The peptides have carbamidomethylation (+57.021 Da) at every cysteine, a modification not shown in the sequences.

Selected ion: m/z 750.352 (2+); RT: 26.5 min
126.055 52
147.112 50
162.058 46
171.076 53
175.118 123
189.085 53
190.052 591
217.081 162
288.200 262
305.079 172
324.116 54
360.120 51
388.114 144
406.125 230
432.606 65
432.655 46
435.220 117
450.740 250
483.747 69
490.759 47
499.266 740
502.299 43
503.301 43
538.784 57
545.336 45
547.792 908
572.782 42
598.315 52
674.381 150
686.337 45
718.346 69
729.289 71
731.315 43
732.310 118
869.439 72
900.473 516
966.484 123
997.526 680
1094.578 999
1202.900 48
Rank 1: [Acetyl]-M[Oxidation]DTPPPEERLEK, 99%
Modified residues: acetylation on the N-terminus and oxidation on M1 | Molecular formula: C63H102N16O24S | Intensity explained: 78% | Source protein: Coiled-coil domain-containing protein 89 (CCDC89, Q8N998) | Position in protein: 14-25 | Organism: Homo sapiens | Order not fixed by the main ion series: P6-E7, R9-E11
Interpreted peaks: y1 (147.112), y4 (545.336), y5 (674.381), y7 (900.473), y7 2+ (450.740), y8 (997.526), y8 2+ (499.266), y9 (1094.578), y9 2+ (547.792), y10 2+ (598.315), b1 (190.052), b2 (305.079), b3 (406.125), y9-H2O 2+ (538.784), b3-H2O (388.114), a1 (162.058), internal DT-CO (189.085), internal DT (217.081)

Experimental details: Sampled organism(s): Homo sapiens. Enzyme: trypsin. MS2 fragmentation method: HCD.